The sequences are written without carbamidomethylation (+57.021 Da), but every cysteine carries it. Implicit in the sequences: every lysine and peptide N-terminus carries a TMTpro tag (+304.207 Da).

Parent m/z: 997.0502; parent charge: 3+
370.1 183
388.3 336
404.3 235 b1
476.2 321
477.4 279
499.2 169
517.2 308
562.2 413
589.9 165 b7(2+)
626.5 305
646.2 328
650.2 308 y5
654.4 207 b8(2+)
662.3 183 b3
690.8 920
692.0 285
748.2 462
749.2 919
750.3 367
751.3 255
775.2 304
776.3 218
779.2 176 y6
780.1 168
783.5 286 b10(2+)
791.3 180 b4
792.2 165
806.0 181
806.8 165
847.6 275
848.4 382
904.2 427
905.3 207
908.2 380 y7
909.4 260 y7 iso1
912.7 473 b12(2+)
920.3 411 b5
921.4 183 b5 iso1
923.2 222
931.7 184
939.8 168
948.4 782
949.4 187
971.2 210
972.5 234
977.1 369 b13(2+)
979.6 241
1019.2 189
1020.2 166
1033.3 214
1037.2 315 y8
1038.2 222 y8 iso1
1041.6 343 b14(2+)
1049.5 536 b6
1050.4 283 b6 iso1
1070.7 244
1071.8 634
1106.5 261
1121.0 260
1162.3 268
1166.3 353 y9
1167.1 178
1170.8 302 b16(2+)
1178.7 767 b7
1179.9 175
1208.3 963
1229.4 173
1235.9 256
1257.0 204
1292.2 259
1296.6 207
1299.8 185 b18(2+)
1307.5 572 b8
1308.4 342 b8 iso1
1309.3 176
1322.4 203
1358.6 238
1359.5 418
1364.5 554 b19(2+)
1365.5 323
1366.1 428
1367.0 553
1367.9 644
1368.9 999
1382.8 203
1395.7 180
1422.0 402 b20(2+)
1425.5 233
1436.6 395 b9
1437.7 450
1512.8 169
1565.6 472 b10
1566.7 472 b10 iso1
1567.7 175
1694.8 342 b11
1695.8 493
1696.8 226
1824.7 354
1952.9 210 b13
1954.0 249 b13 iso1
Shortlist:
1) VEEEEEEEEEEEEEEEEEEDE: probable, 90%
Mods: only the fixed ones
Calculated monoisotopic mass: 2988.1223 Da
Intensity explained: 34%
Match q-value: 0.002
Protein match: High mobility group protein B3 (Hmgb3, O54879)
Taxon: Mus musculus
Precursor neutral mass: 2988.129 Da

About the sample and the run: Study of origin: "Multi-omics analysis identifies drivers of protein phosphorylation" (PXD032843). Derived from Mus musculus. Sample conditions: strain: Collaborative Cross strains (mixed in multiplex); material: kidney; treatment: fasted 6 hours; extract: Fe-NTA phosphopeptide enrichment; multiplexed samples: male and female mice of 58 Collaborative Cross strains plus pooled reference. The digesting enzyme was Lys-C. Fragmented using CID. Fragment m/z values are accurate only to about 0.5.